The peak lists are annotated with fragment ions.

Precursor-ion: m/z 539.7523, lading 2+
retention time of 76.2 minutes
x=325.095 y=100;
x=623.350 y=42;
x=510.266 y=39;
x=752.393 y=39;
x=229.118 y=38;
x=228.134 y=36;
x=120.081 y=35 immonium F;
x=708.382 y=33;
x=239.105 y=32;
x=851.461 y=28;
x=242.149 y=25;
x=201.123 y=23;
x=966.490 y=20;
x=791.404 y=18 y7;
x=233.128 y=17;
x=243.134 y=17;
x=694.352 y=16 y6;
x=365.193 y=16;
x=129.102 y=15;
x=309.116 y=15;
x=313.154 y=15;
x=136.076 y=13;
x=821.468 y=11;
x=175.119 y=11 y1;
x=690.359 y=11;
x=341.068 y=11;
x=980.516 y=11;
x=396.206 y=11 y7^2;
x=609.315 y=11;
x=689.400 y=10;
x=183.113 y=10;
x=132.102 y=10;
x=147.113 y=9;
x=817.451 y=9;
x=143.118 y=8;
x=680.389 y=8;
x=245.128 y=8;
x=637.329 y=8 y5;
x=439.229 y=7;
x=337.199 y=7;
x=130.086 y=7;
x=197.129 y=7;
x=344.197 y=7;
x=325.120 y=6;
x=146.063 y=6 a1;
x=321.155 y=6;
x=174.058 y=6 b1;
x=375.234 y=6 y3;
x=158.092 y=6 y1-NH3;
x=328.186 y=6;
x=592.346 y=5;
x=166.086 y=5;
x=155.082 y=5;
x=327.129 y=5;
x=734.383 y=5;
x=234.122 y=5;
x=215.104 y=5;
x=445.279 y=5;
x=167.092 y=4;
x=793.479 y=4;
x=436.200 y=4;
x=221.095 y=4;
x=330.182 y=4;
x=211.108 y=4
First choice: (ac)-MNPGFDLSR
Certainty: 0.90
Modifications: acetylation on the N-terminus | Bond coverage: 6 of 8 | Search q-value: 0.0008 | Measured neutral mass: 1077.490 Da | Residues whose order the peaks leave open: F5-D6, L7-S8

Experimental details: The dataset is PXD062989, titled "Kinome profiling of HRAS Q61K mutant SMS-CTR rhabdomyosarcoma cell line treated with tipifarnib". Species: Homo sapiens. The sample: strain: SMS-CTR; material: rhabdomyosarcoma cell line; genotype: HRAS Q61K mutant; extract: multiplexed kinase inhibitor bead enrichment. Proteolytic enzyme: trypsin. Spectra were acquired by HCD fragmentation; the instrument was Q Exactive HF.